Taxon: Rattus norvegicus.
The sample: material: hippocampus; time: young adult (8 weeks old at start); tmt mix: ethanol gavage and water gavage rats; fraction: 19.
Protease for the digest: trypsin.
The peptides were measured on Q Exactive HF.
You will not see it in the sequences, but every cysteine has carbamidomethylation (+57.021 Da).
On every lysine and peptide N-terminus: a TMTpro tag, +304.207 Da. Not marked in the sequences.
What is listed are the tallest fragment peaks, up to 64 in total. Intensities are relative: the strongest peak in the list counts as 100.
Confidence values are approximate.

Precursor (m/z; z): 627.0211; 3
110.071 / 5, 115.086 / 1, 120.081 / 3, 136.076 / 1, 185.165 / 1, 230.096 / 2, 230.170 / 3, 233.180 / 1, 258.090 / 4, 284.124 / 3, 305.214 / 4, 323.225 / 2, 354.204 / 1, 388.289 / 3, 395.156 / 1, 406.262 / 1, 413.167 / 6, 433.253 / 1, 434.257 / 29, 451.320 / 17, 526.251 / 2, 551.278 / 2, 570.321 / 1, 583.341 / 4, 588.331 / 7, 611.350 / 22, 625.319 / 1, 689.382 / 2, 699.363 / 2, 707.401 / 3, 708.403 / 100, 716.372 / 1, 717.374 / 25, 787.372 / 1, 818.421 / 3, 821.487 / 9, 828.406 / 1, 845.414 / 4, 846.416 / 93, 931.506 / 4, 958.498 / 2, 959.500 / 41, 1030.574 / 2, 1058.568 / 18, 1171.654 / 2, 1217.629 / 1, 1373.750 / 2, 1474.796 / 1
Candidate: EPGEELVIPCK
Confidence: 99%
Also possible: nothing close
Molecular formula: C71[13C]14H141N15[15N]4O25S
Calculated monoisotopic mass: 1878.0418 Da
Explained intensity: 90%
Backbone bonds with an ion: 9 of 10
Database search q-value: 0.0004
Observed mass: 1878.041 Da
Order taken from the database: P2-G3
Fragment ions: 230.096 internal PC-CO; 258.090 internal PC; 284.124 internal PGE; 305.214 tag ion; 406.262 a1; 413.167 internal PGEE; 434.257 b1; 451.320 y1; 526.251 internal PGEEL; 570.321 b3-H2O; 588.331 b3; 611.350 y2; 625.319 internal PGEELV; 689.382 a4; 699.363 b4-H2O; 708.403 y3; 717.374 b4; 818.421 a5; 821.487 y4; 828.406 b5-H2O; 846.416 b5; 931.506 a6; 959.500 b6; 1030.574 a7; 1058.568 b7; 1171.654 b8